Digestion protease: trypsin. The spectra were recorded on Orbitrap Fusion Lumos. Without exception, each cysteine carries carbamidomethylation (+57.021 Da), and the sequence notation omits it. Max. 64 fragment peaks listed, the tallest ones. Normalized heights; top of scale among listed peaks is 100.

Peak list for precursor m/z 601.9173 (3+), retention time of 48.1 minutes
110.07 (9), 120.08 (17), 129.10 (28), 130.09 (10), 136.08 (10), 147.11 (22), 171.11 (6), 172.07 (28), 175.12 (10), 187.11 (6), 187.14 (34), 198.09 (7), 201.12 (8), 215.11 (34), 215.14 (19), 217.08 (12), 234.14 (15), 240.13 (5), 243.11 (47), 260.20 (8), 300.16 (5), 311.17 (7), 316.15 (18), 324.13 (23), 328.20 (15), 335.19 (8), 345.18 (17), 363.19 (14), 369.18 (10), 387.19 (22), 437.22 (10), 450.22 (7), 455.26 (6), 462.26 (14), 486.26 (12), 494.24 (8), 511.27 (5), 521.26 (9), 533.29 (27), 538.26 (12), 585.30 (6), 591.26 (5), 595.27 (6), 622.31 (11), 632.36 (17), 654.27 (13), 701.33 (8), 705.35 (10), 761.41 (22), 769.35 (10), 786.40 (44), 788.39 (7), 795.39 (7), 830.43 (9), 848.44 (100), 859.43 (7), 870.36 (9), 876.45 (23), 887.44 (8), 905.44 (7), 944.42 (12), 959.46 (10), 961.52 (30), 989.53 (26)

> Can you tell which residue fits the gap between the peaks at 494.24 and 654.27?
Between the peaks lies a gap of 160.03, matching cysteine (C) with carbamidomethylation, for which the residue mass is 160.03.

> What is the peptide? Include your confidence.
DAHIGCFSM[+15.9949]M[+15.9949]TADSTK
Assignment confidence: 99%

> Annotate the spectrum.
ion	m/z
y1-H2O+	129.10
b3+	324.13
y1+	147.11
imm(F)	120.08
b6+	654.27
y6+	622.31
y1-NH3+	130.09
y7-CH4SO+	705.35
b4+	437.22
y5+	521.26
b8-H2O+	870.36
b5+	494.24
y3+	335.19
y4+	450.22

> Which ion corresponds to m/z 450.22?
m/z 450.22 is assigned as y4+, that is, the last 4 residues (DSTK), charge 1+.

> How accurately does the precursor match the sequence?
The calculated m/z comes out at 601.9164, for an error of +1.5 ppm.

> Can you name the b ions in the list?
b3, b4, b5 and b6.